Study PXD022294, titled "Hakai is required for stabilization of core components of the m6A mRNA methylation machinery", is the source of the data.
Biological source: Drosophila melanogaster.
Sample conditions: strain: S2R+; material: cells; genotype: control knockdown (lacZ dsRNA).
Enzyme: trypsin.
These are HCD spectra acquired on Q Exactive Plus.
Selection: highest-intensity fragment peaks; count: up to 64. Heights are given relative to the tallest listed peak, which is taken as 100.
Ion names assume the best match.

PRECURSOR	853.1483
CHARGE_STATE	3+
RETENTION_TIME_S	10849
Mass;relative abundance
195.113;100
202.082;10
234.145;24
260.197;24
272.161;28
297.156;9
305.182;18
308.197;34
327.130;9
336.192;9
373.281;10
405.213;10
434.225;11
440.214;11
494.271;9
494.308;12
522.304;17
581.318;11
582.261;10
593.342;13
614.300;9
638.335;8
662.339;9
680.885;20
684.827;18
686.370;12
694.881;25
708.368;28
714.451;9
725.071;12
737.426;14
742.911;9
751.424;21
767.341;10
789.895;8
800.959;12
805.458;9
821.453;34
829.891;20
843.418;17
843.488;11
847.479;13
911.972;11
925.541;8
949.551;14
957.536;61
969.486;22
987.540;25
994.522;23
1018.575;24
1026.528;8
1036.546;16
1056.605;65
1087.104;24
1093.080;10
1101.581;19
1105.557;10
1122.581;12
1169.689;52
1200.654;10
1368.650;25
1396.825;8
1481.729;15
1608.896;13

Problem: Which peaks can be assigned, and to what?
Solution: 260.20 y2+, 272.16 b3+, 327.13 internal-PDN, 373.28 y3+, 440.21 internal-PDNI, 494.31 a5+, 522.30 b5+, 581.32 b11++, 593.34 b6+, 638.34 b12++, 686.37 b13-NH3++, 694.88 b13++, 708.37 b7+, 714.45 y6+, 742.91 b14-NH3++, 751.42 b14++, 800.96 b15++, 821.45 b8+, 843.49 y7+, 847.48 precursor-NH3+++, 925.54 y16++, 949.55 b9+, 957.54 y8+, 1018.58 y18++, 1036.55 b19++, 1056.61 y9+, 1087.10 y19++, 1093.08 b20++, 1169.69 y10+, 1396.83 y12+, 1608.90 y14+

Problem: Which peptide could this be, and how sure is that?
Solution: TGILHADIKPDNILVNENNLILK (high)

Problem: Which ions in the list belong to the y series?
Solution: y2, y3, y6, y7, y8, y9, y10, y12, y14, y16, y18 and y19.

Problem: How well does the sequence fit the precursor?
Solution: The deviation from the calculated m/z of 853.1498 is -1.7 ppm.